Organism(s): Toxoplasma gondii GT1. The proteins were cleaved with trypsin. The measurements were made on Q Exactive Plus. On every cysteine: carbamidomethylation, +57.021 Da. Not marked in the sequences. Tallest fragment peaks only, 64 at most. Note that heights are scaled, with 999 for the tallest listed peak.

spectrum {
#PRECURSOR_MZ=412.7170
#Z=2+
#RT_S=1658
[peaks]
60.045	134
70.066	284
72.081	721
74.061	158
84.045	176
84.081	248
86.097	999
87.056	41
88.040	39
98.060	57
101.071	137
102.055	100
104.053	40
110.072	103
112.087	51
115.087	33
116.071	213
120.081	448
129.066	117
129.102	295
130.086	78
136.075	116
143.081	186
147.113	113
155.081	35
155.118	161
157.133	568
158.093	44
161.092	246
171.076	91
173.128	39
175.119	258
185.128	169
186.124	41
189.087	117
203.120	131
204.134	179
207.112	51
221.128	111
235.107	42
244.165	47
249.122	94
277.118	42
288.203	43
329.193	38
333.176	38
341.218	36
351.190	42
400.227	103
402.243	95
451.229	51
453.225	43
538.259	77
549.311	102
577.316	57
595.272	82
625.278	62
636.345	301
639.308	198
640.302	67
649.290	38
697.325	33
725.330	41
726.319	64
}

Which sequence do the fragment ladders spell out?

From precursor m/z 412.7170 and charge 2+, the neutral mass comes to 823.419 Da.

y-ion series, C-terminus onward, starting at 19.018 (water plus a proton):
y1 175.119: +156.101 = R
y2 288.203: +113.084 = L/I
y3 402.243: +114.040 = N
y4 549.311: +147.068 = F
y5 636.345: +87.034 = S
Remainder from the last y ion to MH+: 188.08 = a gap (could be G + M, or S + T, in either order)

These steps get as far as {188.08}SFNLR, leaving the gaps open. Each L may be isoleucine.

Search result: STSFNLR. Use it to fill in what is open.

The gap of 188.08 is ST, calculated 188.080.
Whole peptide: calculated 823.419 Da, measured 823.419.

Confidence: confident
Labelled peaks: {"y1": 175.119, "y2": 288.203, "y3": 402.243, "y4": 549.311, "y5": 636.345, "b2": 189.087, "y1-NH3": 158.093, "b2-H2O": 171.076, "a1": 60.045, "a2": 161.092, "T immonium": 74.061, "L/I immonium": 86.097, "N immonium": 87.056, "R-NH3 immonium": 112.087, "F immonium": 120.081}